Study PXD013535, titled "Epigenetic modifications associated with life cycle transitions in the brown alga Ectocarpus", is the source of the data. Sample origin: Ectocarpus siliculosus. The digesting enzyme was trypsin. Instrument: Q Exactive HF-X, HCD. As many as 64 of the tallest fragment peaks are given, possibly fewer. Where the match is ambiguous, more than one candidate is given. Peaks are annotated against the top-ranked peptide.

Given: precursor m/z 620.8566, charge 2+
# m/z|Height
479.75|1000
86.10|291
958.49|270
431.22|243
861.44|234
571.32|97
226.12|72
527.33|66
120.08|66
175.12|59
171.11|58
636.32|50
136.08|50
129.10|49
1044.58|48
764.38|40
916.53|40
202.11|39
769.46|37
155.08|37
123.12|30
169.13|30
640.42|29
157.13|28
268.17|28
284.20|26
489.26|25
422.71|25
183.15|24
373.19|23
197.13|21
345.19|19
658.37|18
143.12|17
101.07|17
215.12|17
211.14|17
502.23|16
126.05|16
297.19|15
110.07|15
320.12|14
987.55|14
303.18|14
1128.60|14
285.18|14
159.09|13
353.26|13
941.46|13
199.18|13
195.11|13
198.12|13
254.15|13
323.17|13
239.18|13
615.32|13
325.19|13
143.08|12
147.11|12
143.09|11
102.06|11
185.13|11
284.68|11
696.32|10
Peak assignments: 175.12 y1, 527.33 y5, 640.42 y6, 769.46 y7, 916.53 y8, 987.55 y9, 1044.58 y10, 571.32 y11^2, 197.13 b2, 254.15 b3, 325.19 b4, 169.13 a2, 297.19 a4, 226.12 internal PGA, 373.19 internal PGAF, 502.23 internal PGAFE, 86.10 imm L/I, 102.06 imm E, 120.08 imm F
Hits:
1. VPGAFELPLAAR, 99%
Formula: C58H93N15O15
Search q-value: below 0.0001
Probably co-isolated: LGLPPQFWQR/2 at m/z 621.34, with 171.11 b2, 284.20 b3, 303.18 y2, 489.26 y3, 636.32 y4, 764.38 y5, 861.44 y6, 958.49 y7, 1128.60 y9